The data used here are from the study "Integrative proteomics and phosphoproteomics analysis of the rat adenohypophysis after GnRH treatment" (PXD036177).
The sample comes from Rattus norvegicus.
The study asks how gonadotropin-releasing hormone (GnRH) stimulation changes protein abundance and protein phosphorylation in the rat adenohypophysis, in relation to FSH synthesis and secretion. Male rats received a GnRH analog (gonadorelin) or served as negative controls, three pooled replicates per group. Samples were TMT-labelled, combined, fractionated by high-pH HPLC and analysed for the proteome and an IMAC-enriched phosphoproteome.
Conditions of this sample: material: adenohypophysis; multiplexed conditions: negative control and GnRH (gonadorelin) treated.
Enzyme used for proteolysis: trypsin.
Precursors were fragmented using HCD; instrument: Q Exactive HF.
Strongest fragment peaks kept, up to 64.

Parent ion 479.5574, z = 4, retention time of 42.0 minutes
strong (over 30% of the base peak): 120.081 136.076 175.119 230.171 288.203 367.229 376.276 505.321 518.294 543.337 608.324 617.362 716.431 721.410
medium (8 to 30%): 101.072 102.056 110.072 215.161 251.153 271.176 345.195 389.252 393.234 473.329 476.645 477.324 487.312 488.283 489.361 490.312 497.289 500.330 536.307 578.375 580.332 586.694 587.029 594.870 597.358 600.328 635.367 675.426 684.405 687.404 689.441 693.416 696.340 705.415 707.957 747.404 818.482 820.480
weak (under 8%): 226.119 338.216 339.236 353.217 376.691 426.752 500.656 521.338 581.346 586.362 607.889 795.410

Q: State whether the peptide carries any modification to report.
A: Yes. To report: a TMT 6/10/11-plex tag on the N-terminus and a TMT 6/10/11-plex tag on K6.

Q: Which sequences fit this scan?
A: [TMT6plex]-RDLLFK[TMT6plex]PVAELR [fairly high]

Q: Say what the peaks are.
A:
mz,ion
175.12,y1
288.20,y2
488.28,y4
684.41,y6
521.34,y7 2+
594.87,y8 2+
707.96,y10 2+
251.15,b2 2+
476.65,b8 3+
543.34,b10 3+
271.18,y2-NH3
586.36,y8-NH3 2+
597.36,b3-NH3
607.89,b6-NH3 2+
102.06,immonium E
120.08,immonium F
230.17,cleaved tag
Probably mixed in: [TMT6plex]-YSQLVVETIR (3+), giving y3 389.25, y4 518.29, b3 608.32, y5 617.36, y6 716.43, b4 721.41, b5 820.48